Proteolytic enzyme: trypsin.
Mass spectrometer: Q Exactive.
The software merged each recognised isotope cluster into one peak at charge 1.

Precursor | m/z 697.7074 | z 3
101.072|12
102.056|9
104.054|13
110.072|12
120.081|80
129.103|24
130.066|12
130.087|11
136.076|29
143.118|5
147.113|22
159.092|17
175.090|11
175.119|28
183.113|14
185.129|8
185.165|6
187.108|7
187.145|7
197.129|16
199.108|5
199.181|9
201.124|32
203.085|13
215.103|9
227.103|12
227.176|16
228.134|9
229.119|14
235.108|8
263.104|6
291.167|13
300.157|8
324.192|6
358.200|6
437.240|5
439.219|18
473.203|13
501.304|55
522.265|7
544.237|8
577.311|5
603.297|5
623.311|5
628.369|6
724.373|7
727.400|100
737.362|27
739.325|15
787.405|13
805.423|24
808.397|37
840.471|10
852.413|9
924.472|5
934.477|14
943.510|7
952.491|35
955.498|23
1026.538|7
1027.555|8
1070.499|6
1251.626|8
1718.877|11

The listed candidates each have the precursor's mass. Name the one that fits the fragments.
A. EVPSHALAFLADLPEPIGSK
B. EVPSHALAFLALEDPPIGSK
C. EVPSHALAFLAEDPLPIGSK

Selected: A, EVPSHALAFLADLPEPIGSK. Per candidate, the matched b and y ions number 11 for A, 8 for B and 8 for C.

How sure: 99%
Annotated peaks: 102.056 (a(1)), 110.072 (H immonium), 120.081 (F immonium), 129.103 (y(1)-H2O), 130.087 (y(1)-NH3), 147.113 (y(1)), 185.129 (AL internal), 197.129 (VP internal), 199.108 (PE-CO internal), 201.124 (a(2)), 227.103 (PE internal), 229.119 (b(2)), 291.167 (y(3)), 300.157 (LAD internal), 437.240 (LPEP internal), 501.304 (y(5)), 577.311 (PSHALA internal), 603.297 (b(6)-H2O), 727.400 (y(7)), 787.405 (b(8)-H2O), 805.423 (b(8)), 840.471 (y(8)), 934.477 (b(9)-H2O), 952.491 (b(9)), 955.498 (y(9)), 1026.538 (y(10)), 1251.626 (b(12))